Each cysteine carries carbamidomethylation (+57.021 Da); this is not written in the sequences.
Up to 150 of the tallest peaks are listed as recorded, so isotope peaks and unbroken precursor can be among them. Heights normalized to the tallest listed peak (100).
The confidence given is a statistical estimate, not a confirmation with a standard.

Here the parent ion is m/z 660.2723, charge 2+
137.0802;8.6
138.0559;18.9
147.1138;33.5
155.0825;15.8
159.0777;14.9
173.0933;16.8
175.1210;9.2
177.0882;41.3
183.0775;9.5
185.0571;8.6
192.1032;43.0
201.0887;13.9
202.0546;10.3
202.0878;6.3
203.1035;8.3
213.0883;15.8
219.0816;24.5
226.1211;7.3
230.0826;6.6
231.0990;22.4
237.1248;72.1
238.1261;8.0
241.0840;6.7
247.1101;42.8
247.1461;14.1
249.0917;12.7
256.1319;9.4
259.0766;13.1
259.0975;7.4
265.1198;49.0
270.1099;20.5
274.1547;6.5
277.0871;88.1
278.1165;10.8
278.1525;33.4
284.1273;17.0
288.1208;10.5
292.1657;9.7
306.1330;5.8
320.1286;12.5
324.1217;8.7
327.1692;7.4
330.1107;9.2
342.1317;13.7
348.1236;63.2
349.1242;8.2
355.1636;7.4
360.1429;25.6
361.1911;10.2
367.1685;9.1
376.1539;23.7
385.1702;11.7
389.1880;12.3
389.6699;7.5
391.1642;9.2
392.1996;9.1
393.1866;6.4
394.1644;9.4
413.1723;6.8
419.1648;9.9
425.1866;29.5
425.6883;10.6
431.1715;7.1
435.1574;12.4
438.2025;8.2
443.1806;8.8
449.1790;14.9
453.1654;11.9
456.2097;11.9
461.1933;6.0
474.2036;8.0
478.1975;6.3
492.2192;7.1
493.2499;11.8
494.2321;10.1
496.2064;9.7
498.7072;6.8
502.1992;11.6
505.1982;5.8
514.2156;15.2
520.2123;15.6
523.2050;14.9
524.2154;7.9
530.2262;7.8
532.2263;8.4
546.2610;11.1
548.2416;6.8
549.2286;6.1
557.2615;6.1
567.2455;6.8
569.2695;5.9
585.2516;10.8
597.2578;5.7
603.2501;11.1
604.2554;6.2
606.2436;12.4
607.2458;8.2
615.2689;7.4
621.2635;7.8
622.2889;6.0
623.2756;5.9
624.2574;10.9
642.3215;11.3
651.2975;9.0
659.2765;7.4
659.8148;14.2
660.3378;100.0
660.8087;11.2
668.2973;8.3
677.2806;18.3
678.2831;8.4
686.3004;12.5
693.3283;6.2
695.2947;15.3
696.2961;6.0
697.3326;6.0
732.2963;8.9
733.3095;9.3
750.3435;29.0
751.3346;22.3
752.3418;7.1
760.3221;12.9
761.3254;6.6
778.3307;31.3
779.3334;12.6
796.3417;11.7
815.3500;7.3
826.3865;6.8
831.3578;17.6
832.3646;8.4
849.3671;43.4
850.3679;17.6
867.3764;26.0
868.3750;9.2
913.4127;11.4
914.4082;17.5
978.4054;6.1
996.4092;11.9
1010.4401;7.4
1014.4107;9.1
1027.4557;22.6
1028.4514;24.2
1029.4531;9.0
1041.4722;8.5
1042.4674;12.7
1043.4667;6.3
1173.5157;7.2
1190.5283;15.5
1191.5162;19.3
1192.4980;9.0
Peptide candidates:
- YTEETATAM[Oxidation]EAS | 99%
Chemical formula: C53H82N12O25S; Calculated monoisotopic mass: 1318.5235 Da; Precursor error: +5.0 ppm; Intensity explained: 34%; Source protein: Ribosomal protein L26 (RpL26, Q5UAR3); Measured neutral mass: 1318.530 Da
Fragment ions:
237.1248 a2
348.1236 int AM[Oxidation]E
265.1198 b2
849.3671 b8-H2O
247.1101 b2-H2O
177.0882 y2
778.3307 b7-H2O
867.3764 b8
360.1429 int TEE
376.1539 b3-H2O
677.2806 b6-H2O
850.3679 b8-H2O isotope
695.2947 b6
523.2050 b4
159.0777 y2-H2O
342.1317 int TEE-H2O
779.3334 b7-H2O isotope
320.1286 int TAM[Oxidation]
435.1574 y4-H2O
606.2436 b5-H2O
996.4092 b9-H2O
453.1654 y4
796.3417 b7
624.2574 b5
288.1208 y3-H2O
419.1648 int AM[Oxidation]EA
394.1644 b3
391.1642 int ATAM[Oxidation]
868.3750 b8 isotope
1014.4107 b9
678.2831 b6-H2O isotope
349.1242 int AM[Oxidation]E isotope
607.2458 b5-H2O isotope
238.1261 a2 isotope
524.2154 y5
696.2961 b6 isotope
461.1933 int TEET
306.1330 y3
505.1982 b4-H2O
Looks chimeric with: KYNYGAETNMK (2+), giving y1 147.1138, y2 278.1525, b2 292.1657, y3 392.1996, y4 493.2499, y5 622.2889, y6 693.3283, b6 697.3326, y8 913.4127, y9 1027.4557, b9 1041.4722, y10 1190.5283

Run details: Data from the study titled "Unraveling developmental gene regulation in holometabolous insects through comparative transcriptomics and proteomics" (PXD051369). Organism: Bombyx mori. The sample: material: whole animal; time: egg, freshly laid (white); stage: egg. The proteins had been digested by trypsin. The peptide ions were fragmented by HCD; the mass spectrometer was Orbitrap Exploris 480.